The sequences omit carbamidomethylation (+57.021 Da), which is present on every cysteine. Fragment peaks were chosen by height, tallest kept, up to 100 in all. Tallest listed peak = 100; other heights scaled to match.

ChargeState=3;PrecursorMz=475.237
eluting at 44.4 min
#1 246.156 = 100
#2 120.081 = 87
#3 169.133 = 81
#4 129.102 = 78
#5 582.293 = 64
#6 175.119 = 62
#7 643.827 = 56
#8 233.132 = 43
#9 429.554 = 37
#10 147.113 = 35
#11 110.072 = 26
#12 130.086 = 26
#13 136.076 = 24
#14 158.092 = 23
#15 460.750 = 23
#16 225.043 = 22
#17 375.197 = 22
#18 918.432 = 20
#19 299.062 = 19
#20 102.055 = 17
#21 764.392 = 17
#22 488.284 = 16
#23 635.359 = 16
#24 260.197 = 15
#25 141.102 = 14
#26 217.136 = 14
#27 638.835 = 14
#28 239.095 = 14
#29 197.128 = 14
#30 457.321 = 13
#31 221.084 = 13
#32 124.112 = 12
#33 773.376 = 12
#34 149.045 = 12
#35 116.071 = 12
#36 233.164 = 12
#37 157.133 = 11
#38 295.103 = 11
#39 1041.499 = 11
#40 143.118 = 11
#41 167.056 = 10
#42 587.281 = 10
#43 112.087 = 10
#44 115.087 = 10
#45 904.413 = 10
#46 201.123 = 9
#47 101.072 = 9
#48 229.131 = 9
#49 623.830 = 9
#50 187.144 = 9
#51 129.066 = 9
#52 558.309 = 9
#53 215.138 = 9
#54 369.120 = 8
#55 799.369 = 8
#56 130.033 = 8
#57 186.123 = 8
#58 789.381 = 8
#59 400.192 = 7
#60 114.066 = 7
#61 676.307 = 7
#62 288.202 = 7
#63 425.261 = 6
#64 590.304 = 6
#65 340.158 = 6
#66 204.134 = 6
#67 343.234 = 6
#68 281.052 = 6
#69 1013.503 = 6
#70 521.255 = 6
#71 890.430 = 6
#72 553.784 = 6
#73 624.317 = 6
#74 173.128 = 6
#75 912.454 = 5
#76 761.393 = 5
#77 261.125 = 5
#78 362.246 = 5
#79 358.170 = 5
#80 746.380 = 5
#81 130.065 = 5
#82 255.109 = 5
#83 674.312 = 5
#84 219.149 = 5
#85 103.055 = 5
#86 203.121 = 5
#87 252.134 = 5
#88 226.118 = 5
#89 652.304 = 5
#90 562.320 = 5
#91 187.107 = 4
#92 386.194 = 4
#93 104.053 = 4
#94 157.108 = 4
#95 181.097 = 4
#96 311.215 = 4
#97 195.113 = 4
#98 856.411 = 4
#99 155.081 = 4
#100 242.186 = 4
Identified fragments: {"246.156": "y2", "120.081": "imm. F", "582.293": "y10^2", "175.119": "y1", "233.132": "a2", "158.092": "y1-NH3", "460.750": "y7^2", "375.197": "y3", "102.055": "imm. E", "764.392": "y6", "488.284": "y4", "638.835": "y11^2", "197.128": "b2-CH4SO", "112.087": "imm. R-NH3", "229.131": "y2-NH3", "400.192": "internal GADR", "553.784": "y9^2", "261.125": "b2", "358.170": "y3-NH3", "746.380": "y6-H2O", "104.053": "imm. M", "157.108": "y1-H2O"}
Best hit: M[Oxidation]LGADREFIEAR
Match probability: 99%
Modified residues: oxidation on M1 | Elemental formula: C60H98N18O20S | Share of listed intensity explained: 37% | Bonds covered: 9 of 11 | Source protein: Sorting nexin-8 (SNX8, Q9Y5X2) | Neutral mass: 1422.689 Da | Residues whose order the peaks leave open: A4-D5, E7-F8

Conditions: The biological source of the sample is Homo sapiens. Sample conditions: material: fibroblast cells; treatment: interleukin 1-beta; extract: nuclear protein fraction; method: data-dependent LC-MS/MS, Q Exactive, label-free. The protease used was trypsin. For these spectra the fragmentation method was HCD.